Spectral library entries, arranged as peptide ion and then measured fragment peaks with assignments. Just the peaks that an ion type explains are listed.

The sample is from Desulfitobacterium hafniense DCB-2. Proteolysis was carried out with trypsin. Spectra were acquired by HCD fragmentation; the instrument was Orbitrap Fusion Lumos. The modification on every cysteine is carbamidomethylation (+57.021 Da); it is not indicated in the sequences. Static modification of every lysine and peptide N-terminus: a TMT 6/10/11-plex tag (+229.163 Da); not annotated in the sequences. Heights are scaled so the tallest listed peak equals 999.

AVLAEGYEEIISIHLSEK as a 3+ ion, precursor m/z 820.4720
110.072:157 <imm H>
136.077:222 <imm Y>
230.172:999 <intact tag>
301.210:70 <b1>
338.185:68 <internal SIH>
376.279:209 <y1>
400.280:124 <b2>
513.364:289 <b3>
584.401:102 <b4>
592.355:273 <y3>
705.441:226 <y4>
713.446:214 <b5>
770.467:360 <b6>
842.498:146 <y5>
933.532:129 <b7>
1042.615:127 <y7>
1062.575:214 <b8>
1191.618:305 <b9>
1304.702:82 <b10>
How sure: 99%